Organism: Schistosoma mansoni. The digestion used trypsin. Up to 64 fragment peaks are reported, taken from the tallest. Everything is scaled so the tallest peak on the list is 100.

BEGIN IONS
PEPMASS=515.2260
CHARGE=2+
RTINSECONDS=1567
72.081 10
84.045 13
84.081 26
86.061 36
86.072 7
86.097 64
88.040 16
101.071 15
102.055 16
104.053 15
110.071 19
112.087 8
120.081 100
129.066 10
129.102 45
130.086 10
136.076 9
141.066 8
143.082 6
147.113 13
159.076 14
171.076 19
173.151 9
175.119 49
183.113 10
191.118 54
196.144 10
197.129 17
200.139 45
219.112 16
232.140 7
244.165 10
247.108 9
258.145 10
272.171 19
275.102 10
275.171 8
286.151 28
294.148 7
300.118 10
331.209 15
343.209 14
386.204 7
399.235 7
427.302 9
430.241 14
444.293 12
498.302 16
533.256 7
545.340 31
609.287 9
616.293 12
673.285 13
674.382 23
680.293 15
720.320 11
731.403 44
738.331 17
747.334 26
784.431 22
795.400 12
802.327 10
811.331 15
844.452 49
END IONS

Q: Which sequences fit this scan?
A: AFMM[Oxidation]EEQK
Certainty: high, 90%
Close rivals: none found

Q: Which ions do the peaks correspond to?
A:
ion	m/z
imm E-H2O	84.045
imm K-NH3	84.081
imm Q	101.071
imm E	102.055
imm M	104.053
imm F	120.081
y1-H2O+	129.102
y1-NH3+	130.086
y1+	147.113
a2+	191.118
b2+	219.112
y2-NH3+	258.145
y2+	275.171
y3-H2O+	386.204
y4+	533.256
y5-CH4SO+	616.293
y5+	680.293
y6-CH4SO+	747.334
y6+	811.331

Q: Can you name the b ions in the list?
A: b2.

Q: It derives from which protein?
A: Large ribosomal subunit protein eL34 (A0A3Q0KVH7), residues 91 to 98 (other genes whose proteins hold it: 1).

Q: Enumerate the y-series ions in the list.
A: y1, y2, y4, y5 and y6.